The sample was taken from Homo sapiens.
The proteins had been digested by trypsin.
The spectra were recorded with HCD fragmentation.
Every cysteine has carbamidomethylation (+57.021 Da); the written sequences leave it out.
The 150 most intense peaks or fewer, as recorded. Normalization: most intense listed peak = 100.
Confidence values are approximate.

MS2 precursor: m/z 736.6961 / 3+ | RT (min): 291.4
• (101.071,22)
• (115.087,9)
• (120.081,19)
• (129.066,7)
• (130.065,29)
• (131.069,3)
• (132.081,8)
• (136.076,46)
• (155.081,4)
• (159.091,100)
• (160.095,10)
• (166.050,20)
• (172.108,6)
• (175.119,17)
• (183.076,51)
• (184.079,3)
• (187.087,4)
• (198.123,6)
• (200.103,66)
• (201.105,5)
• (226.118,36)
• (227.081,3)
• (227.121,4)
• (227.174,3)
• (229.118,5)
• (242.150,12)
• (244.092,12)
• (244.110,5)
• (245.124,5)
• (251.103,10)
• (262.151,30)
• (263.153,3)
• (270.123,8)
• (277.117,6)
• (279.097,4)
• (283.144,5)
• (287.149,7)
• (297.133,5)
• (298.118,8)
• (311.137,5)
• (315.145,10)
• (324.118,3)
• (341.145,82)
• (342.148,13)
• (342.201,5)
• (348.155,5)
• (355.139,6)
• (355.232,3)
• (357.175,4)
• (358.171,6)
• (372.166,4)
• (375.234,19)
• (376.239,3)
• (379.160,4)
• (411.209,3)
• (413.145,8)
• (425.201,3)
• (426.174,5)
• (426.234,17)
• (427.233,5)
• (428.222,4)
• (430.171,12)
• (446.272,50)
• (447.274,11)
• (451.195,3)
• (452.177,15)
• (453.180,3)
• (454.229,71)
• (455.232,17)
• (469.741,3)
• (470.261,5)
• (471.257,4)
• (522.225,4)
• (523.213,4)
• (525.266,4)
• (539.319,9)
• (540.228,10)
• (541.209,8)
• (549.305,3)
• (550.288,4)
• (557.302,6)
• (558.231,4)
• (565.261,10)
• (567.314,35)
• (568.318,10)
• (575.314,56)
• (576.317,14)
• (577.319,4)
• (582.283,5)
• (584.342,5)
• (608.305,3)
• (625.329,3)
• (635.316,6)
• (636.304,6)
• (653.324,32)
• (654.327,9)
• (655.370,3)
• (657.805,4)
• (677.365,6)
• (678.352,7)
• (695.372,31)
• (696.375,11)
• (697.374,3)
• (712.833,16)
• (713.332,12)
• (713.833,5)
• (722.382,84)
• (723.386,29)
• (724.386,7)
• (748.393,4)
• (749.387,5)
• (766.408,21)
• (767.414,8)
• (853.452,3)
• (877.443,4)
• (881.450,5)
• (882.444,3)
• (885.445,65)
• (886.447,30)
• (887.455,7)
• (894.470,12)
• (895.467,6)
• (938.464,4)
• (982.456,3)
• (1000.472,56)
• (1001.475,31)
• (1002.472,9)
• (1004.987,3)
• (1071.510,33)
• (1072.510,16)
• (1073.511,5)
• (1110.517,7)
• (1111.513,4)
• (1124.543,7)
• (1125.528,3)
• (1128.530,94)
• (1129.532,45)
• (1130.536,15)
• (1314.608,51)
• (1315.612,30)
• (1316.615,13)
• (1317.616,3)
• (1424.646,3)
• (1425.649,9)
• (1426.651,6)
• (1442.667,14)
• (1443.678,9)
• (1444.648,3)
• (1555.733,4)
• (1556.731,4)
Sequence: AQPQDLIQWGADYFEALSR
Est. probability: 99%
Formula: C100H146N26O31 | Calculated mass: 2207.0647 Da | Matched intensity: 85% | Source protein: Ropporin-1B (ROPN1B, Q9BZX4) | Residues: 28-46 | Order taken from the database: A1-Q2, P3-L6
Matched peaks:
mz,ion
101.071,imm Q
120.081,imm F
129.066,int. GA
136.076,imm Y
159.091,imm W
160.095,imm W+i
172.108,a2
175.119,y1
183.076,b2-NH3
184.079,b2-NH3+i
198.123,int. QP-CO
200.103,b2
201.105,b2+i
226.118,int. QP
227.121,int. QP+i
227.174,int. LI
229.118,int. DL
242.150,int. IQ
244.092,int. QD
245.124,y2-NH3
251.103,int. DY-CO
262.151,y2
263.153,y2+i
277.117,int. FE
279.097,int. DY
283.144,int. YF-CO
287.149,int. QW-CO
311.137,int. YF
315.145,int. QW
341.145,int. PQD
342.148,int. PQD+i
342.201,int. DLI
348.155,int. FEA
355.232,int. LIQ
357.175,int. QDL
372.166,int. QWG
375.234,y3
376.239,y3+i
430.171,int. WGAD
446.272,y4
447.274,y4+i
454.229,int. PQDL
455.232,int. PQDL+i
470.261,int. QDLI
522.225,b5-H2O
523.213,b5-NH3
557.302,y5-H2O
567.314,int. PQDLI
568.318,int. PQDLI+i
575.314,y5
576.317,y5+i
577.319,y5+2i
625.329,a6
635.316,b6-H2O
636.304,b6-NH3
653.324,b6
654.327,b6+i
657.805,y11^2
695.372,int. PQDLIQ
696.375,int. PQDLIQ+i
697.374,int. PQDLIQ+2i
712.833,y12-H2O^2
713.332,y12-H2O^2+i
713.833,y12-H2O^2+2i
722.382,y6
723.386,y6+i
724.386,y6+2i
748.393,b7-H2O
749.387,b7-NH3
766.408,b7
767.414,b7+i
877.443,b8-NH3
885.445,y7
886.447,y7+i
887.455,y7+2i
894.470,b8
895.467,b8+i
982.456,y8-H2O
1000.472,y8
1001.475,y8+i
1002.472,y8+2i
1004.987,y17^2
1071.510,y9
1072.510,y9+i
1073.511,y9+2i
1110.517,y10-H2O
1111.513,y10-H2O+i
1128.530,y10
1129.532,y10+i
1130.536,y10+2i
1314.608,y11
1315.612,y11+i
1316.615,y11+2i
1317.616,y11+3i
1424.646,y12-H2O
1425.649,y12-NH3
1426.651,y12-NH3+i
1442.667,y12
1443.678,y12+i